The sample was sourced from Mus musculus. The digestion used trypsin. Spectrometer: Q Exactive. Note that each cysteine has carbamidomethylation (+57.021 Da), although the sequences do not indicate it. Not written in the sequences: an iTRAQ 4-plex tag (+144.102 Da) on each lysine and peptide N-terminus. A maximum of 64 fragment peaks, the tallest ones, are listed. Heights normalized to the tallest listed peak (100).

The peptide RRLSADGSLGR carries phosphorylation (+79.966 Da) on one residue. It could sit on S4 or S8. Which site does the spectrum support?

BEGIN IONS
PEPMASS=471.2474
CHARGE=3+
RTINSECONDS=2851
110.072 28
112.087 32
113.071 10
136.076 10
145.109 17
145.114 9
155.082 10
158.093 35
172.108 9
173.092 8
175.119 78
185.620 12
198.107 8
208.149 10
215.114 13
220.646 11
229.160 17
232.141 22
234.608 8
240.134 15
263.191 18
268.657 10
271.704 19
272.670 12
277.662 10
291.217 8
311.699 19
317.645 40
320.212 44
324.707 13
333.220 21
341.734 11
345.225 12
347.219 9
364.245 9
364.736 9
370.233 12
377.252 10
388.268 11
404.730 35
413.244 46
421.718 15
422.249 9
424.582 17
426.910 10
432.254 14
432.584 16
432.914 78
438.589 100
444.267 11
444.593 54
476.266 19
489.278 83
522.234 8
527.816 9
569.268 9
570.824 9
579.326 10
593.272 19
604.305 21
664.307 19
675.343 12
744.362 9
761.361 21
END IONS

What is seen for y4 at 432.254, y5 at 489.278 and y6 at 604.305 fits S4 and does not fit S8. Localized to S4: RRLS[+79.9663]ADGSLGR.

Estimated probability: 99%
Peak identities:
438.589: prec-H3PO4^3+
489.278: y5
175.119: y1
413.244: b6-H3PO4^2+
320.212: b4-H3PO4^2+
158.093: y1-NH3
112.087: R-NH3 immonium
232.141: y2
604.305: y6
229.160: b2^2+
145.109: tag ion
432.254: y4
215.114: y2-NH3
675.343: y7
345.225: y3
220.646: b2-NH3^2+
744.362: y8-H3PO4